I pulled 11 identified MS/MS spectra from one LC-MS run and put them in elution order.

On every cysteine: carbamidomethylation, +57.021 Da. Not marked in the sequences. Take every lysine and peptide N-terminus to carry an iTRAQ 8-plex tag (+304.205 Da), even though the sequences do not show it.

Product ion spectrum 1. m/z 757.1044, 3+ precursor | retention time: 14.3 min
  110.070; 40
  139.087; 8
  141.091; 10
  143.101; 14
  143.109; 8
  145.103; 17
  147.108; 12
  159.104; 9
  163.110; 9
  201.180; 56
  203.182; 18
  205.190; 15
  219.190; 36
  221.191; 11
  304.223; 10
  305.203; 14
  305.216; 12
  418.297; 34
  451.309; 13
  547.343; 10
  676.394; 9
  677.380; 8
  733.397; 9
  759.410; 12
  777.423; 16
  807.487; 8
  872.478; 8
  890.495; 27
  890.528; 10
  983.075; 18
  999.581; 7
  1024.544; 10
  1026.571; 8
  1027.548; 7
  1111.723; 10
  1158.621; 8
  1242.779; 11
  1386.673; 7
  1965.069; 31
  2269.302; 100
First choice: IEETLHMGGNKK, probability 99%
Intensity explained: 25%
Backbone bonds with an ion: 7 of 11
Identified fragments:
110.070	immonium H
418.297	b1
777.423	b4
759.410	b4-H2O
305.216	intact tag
547.343	b2
890.528	b5
1111.723	y5
676.394	b3
1158.621	b7
1386.673	b10

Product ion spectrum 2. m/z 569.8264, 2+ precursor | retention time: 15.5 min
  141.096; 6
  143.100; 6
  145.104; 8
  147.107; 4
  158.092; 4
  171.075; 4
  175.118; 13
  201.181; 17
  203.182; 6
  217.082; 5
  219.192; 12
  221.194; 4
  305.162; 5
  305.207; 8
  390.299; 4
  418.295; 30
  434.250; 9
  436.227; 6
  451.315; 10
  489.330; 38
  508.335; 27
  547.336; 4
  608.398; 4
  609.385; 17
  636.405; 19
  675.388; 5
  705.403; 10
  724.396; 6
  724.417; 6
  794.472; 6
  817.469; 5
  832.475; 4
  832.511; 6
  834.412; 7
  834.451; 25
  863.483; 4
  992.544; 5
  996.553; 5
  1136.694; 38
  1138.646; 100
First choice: EIQAAFR, probability 90%
Intensity explained: 31%
Backbone bonds with an ion: 5 of 6
Identified fragments:
1138.646	parent
175.118	y1
705.403	y6
434.250	b1
305.162	y2-NH3
675.388	b3
817.469	b5
547.336	b2
158.092	y1-NH3

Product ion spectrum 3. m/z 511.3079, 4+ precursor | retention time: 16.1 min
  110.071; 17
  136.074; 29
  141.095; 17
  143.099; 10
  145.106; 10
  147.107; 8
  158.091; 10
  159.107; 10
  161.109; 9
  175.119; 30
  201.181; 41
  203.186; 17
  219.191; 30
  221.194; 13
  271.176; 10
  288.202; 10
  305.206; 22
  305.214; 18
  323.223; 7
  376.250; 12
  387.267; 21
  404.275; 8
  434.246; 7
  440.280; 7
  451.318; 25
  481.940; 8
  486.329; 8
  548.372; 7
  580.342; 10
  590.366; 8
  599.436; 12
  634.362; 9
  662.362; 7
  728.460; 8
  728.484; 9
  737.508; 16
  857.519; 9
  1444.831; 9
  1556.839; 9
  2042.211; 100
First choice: KYREEELVVLR, probability 99%
Intensity explained: 43%
Backbone bonds with an ion: 7 of 10
Identified fragments:
2042.211	parent
175.119	y1
136.074	immonium Y
387.267	y3
305.214	intact tag
737.508	b1
288.202	y2
158.091	y1-NH3
271.176	y2-NH3
857.519	y7
728.460	y6
481.940	b6 3+

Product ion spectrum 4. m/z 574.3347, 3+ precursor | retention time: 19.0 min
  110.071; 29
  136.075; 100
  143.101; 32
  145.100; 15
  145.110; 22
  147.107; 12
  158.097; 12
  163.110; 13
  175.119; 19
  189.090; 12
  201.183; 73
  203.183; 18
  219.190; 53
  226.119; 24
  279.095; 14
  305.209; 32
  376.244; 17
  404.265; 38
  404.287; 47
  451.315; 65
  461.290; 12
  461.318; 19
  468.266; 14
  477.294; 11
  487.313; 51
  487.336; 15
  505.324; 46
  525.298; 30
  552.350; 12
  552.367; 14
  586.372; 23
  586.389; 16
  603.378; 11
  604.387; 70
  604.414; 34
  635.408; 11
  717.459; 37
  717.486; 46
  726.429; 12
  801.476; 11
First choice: VTVIYDSSTK, probability 99%
Intensity explained: 42%
Backbone bonds with an ion: 7 of 9
Identified fragments:
136.075	immonium Y
604.387	b3
451.315	y1
487.313	b2-H2O
404.287	b1
717.486	b4
505.324	b2
586.389	b3-H2O
552.367	y2
279.095	YD internal
726.429	y4

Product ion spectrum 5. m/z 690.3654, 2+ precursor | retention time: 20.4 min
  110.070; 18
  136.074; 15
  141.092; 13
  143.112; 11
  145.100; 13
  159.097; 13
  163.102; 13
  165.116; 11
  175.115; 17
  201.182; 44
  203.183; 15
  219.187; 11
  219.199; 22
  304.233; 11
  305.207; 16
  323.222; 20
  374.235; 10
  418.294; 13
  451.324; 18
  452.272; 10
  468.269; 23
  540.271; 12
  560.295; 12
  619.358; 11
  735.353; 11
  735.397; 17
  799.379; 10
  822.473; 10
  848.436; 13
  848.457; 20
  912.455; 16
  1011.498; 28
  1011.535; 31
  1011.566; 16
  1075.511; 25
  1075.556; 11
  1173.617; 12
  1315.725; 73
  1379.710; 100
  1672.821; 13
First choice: YLTASAM[Oxidation]FR, probability 90%
Intensity explained: 12%
Backbone bonds with an ion: 2 of 8
Identified fragments:
468.269	b1
848.457	y8-CH4SO
912.455	y8
136.074	immonium Y
822.473	b5-H2O
799.379	y7

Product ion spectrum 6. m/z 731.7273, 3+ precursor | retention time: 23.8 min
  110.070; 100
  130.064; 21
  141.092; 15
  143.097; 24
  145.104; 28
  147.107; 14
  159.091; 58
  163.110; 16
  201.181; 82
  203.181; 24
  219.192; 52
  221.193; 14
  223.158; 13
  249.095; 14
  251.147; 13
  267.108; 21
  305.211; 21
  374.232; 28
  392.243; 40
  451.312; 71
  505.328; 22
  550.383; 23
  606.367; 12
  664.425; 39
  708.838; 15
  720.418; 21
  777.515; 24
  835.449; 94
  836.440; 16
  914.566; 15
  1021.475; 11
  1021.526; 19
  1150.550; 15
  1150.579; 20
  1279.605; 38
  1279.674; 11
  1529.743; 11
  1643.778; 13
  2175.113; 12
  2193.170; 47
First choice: SLTNDWEEHLNVK, probability 99%
Intensity explained: 65%
Backbone bonds with an ion: 12 of 12
Identified fragments:
110.070	immonium H
835.449	b5
451.312	y1
159.091	immonium W
2193.170	parent
392.243	b1
664.425	y3
1279.605	b8
777.515	y4
550.383	y2
505.328	b2
305.211	intact tag
267.108	EH internal
720.418	b4
1150.579	b7
1021.526	b6
914.566	y5
708.838	b9 2+
249.095	EH-H2O internal
1643.778	b11
251.147	HL internal
606.367	b3
1529.743	b10

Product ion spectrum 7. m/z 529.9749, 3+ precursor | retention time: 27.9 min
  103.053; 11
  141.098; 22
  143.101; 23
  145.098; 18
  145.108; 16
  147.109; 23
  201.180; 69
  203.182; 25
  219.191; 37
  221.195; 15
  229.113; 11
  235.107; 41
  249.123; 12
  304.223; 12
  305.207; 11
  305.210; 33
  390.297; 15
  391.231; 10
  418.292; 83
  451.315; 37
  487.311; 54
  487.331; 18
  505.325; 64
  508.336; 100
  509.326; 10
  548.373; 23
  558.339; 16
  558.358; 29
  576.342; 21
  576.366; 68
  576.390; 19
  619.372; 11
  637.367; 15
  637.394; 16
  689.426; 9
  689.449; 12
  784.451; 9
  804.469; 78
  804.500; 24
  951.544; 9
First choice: LSAIDFEGK, probability 99%
Intensity explained: 57%
Backbone bonds with an ion: 8 of 8
Identified fragments:
508.336	y2
418.292	b1
804.469	b5
576.366	b3
505.325	b2
487.311	b2-H2O
451.315	y1
305.210	intact tag
558.358	b3-H2O
548.373	a3
637.394	y3
390.297	a1
689.449	b4
619.372	y3-H2O
951.544	b6
784.451	y4

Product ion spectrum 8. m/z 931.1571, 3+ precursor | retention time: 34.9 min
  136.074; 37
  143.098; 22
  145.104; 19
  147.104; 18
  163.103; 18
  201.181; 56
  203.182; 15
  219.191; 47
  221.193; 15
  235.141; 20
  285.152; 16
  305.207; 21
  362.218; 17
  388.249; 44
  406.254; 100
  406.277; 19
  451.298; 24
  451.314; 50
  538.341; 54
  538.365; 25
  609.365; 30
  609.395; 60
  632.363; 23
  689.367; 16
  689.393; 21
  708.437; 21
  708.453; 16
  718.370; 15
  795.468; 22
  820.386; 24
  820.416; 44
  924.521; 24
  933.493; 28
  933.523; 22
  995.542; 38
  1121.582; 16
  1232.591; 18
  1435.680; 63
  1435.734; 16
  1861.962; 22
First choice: TPEGMLSTEQGVYVAESVASK, probability 99%
Intensity explained: 55%
Backbone bonds with an ion: 14 of 20
Identified fragments:
406.254	b1
1435.680	b11
609.395	y3
538.341	y2
451.314	y1
820.416	b5
995.542	y7
136.074	immonium Y
933.493	b6
924.521	y6
632.363	b3
795.468	y5
305.207	intact tag
1232.591	b9-H2O
1121.582	b8
708.453	y4
285.152	QGV internal
689.367	b4

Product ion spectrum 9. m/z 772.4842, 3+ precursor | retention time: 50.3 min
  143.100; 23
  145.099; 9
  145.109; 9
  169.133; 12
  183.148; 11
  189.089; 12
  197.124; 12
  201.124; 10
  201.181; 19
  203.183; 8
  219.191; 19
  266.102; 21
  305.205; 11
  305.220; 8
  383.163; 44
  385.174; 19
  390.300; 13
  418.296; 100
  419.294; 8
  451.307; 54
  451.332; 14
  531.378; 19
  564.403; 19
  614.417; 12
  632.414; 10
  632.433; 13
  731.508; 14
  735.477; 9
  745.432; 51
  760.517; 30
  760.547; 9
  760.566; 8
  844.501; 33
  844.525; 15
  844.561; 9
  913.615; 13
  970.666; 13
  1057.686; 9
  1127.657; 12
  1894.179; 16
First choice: LPTEVISTISPLPVIK, probability 90%
Intensity explained: 45%
Backbone bonds with an ion: 8 of 15
Identified fragments:
418.296	b1
451.307	y1
745.432	b4
844.501	b5
760.517	y4
564.403	y2
970.666	y6
390.300	a1
1127.657	b8-H2O
1057.686	y7

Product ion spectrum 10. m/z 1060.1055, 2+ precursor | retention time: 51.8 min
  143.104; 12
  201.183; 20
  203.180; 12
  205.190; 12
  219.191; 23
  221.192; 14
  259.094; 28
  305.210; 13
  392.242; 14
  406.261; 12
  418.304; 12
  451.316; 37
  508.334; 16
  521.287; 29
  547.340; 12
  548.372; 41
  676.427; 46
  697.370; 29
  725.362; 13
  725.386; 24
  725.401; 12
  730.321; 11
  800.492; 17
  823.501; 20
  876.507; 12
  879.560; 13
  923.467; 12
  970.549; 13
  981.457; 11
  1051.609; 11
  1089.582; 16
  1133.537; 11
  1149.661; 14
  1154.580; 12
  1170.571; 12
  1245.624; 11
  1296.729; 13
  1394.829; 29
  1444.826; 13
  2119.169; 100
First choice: TDGFPTILFFPAGK, probability 99%
Intensity explained: 37%
Backbone bonds with an ion: 9 of 13
Identified fragments:
676.427	y4
451.316	y1
521.287	b2
1394.829	y10
725.386	b4
823.501	y5
508.334	y2
1149.661	b8
305.210	intact tag
1296.729	b9
970.549	y6
923.467	b6
406.261	b1
1051.609	parent-NH3 2+

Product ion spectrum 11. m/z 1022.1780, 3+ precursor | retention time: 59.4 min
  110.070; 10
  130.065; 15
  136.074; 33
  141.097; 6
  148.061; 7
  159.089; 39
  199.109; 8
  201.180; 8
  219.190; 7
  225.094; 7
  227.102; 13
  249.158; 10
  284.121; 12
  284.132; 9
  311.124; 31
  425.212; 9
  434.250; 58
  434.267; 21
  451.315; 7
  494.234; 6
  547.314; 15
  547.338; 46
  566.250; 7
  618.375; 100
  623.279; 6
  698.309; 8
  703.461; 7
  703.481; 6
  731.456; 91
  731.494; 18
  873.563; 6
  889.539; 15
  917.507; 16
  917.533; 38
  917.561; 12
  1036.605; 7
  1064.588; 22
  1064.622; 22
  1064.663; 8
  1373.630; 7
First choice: EIALWFPEGPANWQSSLHSWIYE, probability 90%
Intensity explained: 70%
Backbone bonds with an ion: 8 of 22
Identified fragments:
618.375	b3
731.456	b4
434.250	b1
547.338	b2
159.089	immonium W
917.533	b5
136.074	immonium Y
311.124	y2
1064.622	b6
889.539	a5
227.102	PE internal
284.121	PEG internal
110.070	immonium H
425.212	SSLH internal
703.461	a4
1036.605	a6
148.061	y1

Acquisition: Sample from Arachis hypogaea. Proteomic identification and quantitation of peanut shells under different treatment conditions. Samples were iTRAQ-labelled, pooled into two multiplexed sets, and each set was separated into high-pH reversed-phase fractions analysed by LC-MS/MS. Sample details: run type: fraction series; material: shell; extract: high-pH reversed-phase peptide fraction; itraq channels: mixed treatment conditions. Proteins were cut into peptides with trypsin. The data come from TripleTOF 5600.